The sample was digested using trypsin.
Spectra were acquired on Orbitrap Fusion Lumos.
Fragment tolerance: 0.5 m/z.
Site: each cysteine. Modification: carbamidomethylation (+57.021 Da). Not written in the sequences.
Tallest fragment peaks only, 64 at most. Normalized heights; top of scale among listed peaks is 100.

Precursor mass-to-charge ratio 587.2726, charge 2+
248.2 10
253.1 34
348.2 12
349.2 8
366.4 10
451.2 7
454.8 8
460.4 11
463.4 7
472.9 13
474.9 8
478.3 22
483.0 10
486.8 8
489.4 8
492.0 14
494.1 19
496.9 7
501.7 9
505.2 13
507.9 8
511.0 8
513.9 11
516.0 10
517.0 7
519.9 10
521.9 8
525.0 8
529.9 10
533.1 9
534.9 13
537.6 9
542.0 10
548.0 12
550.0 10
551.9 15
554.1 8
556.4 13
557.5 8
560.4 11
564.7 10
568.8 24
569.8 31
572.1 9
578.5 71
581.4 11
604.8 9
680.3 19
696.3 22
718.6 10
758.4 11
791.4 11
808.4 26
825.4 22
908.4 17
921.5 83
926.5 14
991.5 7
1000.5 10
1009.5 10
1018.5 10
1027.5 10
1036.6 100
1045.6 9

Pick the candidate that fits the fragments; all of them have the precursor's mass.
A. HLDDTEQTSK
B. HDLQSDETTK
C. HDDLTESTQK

B, which is HDLQSDETTK. b and y ions matched in the spectrum: 6 for A, 18 for B and 6 for C.

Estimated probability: 99%
Fragment assignments:
m/z 1036.6: y9
m/z 921.5: y8
m/z 578.5: precursor-H2O++
m/z 253.1: b2
m/z 808.4: y7
m/z 696.3: b6
m/z 478.3: y4
m/z 825.4: b7
m/z 680.3: y6
m/z 494.1: b4
m/z 908.4: b8-H2O
m/z 926.5: b8
m/z 348.2: b3-H2O
m/z 581.4: b5
m/z 1009.5: b9-H2O
m/z 1027.5: b9
m/z 248.2: y2